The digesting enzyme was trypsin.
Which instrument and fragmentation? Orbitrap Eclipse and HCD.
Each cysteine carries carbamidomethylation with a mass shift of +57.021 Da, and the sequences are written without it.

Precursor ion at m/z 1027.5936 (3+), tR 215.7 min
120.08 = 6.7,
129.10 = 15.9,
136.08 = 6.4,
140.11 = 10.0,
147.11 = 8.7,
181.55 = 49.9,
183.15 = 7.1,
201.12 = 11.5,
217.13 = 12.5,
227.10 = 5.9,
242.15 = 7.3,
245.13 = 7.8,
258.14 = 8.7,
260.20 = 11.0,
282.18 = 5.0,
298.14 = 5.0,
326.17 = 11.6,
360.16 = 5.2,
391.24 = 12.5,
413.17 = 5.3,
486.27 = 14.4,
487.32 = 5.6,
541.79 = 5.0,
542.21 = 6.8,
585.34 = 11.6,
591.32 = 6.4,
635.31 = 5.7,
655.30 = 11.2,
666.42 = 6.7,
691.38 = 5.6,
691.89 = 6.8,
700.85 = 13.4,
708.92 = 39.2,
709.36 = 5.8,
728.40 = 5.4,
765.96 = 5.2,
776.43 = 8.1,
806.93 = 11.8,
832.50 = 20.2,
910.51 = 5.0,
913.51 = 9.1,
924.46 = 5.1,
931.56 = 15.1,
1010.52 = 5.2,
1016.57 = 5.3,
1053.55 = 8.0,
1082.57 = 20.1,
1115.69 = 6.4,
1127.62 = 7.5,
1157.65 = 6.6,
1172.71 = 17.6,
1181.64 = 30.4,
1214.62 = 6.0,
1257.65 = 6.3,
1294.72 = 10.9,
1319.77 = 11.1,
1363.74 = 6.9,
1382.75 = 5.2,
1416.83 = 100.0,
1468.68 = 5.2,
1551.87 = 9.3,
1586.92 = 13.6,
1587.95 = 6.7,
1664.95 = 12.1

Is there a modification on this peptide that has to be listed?
Yes, the following: propionylation on K20.

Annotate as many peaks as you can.
- 1416.83: y12
- 708.92: y12++
- 1181.64: b11
- 832.50: y7
- 1082.57: b10
- 1172.71: y10
- 129.10: y1-H2O
- 931.56: y8
- 486.27: int. PFGK[+56.0262]
- 1586.92: y14
- 217.13: int. PF-CO
- 391.24: y3
- 1664.95: b16
- 585.34: int. PFGK[+56.0262]V
- 326.17: int. PID
- 201.12: int. VT
- 1319.77: y11
- 260.20: y2
- 1294.72: b12
- 1551.87: b15
- 147.11: y1
- 258.14: int. SLG
- 776.43: b15++
- 245.13: int. PF
- 242.15: int. GK[+56.0262]
- 1363.74: b13-H2O
- 691.89: b13++ iso1
- 120.08: imm(F)
- 666.42: b6
- 591.32: b11++
- 1115.69: y9
- 691.38: b13++
- 541.79: b10++

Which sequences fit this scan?
KLPIDVTEGEVISLGLPFGK[+56.0262]VTNLLMLK [90%]

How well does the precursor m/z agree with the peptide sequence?
Compared with the calculated m/z (1027.5942), the error amounts to -0.6 ppm.

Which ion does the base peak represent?
The signal at m/z 1416.83 corresponds to y12, namely the last 12 residues (PFGKVTNLLMLK), charge 1+.

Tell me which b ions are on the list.
b6, b10, b11, b12, b13, b15 and b16.

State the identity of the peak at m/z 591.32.
The peak at m/z 591.32 belongs to b11++, i.e. the first 11 residues (KLPIDVTEGEV), charge 2+.